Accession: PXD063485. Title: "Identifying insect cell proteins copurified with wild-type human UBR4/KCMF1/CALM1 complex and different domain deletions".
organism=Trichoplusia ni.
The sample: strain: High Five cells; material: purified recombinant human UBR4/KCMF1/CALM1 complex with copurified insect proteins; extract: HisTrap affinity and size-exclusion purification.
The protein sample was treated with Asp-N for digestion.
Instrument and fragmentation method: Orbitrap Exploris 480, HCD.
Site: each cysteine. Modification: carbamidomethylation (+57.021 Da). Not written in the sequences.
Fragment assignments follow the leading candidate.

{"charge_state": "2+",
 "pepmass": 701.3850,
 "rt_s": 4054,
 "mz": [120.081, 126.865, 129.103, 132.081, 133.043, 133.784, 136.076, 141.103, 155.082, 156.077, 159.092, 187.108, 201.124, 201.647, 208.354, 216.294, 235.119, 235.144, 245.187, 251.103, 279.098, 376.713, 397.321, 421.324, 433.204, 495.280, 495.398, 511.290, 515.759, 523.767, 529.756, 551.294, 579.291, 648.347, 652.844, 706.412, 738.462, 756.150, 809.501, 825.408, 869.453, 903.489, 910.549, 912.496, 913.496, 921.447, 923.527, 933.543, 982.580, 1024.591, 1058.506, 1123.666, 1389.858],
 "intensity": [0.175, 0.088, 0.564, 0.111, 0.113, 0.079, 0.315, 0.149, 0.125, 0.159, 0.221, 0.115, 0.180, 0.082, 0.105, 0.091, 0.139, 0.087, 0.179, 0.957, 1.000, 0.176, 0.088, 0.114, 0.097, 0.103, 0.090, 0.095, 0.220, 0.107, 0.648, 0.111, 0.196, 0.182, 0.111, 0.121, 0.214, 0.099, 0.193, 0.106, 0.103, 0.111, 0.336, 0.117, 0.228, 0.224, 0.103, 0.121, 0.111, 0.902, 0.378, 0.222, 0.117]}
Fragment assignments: y2 +LL 245.187, y6 738.462, y7 +A 809.501, y8 +T 910.549, y9 +N 1024.591, y10 +V 1123.666, b2 +DY 279.098, b8 921.447, b9 +H 1058.506, b9++ 529.756, b10++ +V 579.291, a2 251.103, immonium Y 136.076
Shortlist:
1) DYVNTATRHVLL (probable)
Chemical formula: C62H100N18O19 | Monoisotopic mass: 1400.7412 Da | Mass error: +10.1 ppm | Explained intensity: 52% | Cleavages seen: 8 of 11 | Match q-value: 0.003 | Precursor neutral mass: 1400.755 Da | Specificity: one end was not made by the enzyme | Residues the ladder does not order: D1-Y2, T7-R8